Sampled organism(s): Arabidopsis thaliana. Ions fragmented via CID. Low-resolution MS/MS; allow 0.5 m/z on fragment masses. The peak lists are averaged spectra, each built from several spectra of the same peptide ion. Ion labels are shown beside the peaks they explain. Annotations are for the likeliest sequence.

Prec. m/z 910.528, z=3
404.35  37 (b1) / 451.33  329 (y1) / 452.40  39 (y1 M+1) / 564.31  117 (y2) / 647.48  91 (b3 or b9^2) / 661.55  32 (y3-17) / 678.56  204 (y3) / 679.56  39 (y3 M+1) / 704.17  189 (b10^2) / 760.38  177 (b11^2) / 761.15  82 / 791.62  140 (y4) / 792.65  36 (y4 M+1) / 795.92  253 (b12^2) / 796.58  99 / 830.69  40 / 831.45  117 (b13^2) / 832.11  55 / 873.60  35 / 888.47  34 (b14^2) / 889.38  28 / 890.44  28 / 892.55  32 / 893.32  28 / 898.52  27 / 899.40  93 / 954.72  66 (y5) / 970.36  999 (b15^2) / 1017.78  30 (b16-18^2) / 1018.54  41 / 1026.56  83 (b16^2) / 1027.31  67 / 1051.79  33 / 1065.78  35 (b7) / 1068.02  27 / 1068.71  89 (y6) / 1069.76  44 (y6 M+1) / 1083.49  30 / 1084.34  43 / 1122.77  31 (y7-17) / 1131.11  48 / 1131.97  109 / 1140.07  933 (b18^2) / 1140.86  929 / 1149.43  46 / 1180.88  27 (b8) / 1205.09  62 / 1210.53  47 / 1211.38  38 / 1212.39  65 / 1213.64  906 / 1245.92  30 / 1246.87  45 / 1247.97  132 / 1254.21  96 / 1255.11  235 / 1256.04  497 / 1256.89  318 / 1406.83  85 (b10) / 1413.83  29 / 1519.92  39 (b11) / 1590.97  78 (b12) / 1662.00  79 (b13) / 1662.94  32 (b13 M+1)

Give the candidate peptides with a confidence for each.
(itraq8)-VDQGTLFDLILAANYLNIK(itraq8) (confident)

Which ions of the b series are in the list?
b1, b7, b8, b10, b11, b12, b13, b14, b15, b16 and b18.

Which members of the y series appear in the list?
y1, y2, y3, y4, y5 and y6.

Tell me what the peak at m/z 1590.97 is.
The m/z 1590.97 peak is b12, meaning the first 12 residues (VDQGTLFDLILA), charge 1+.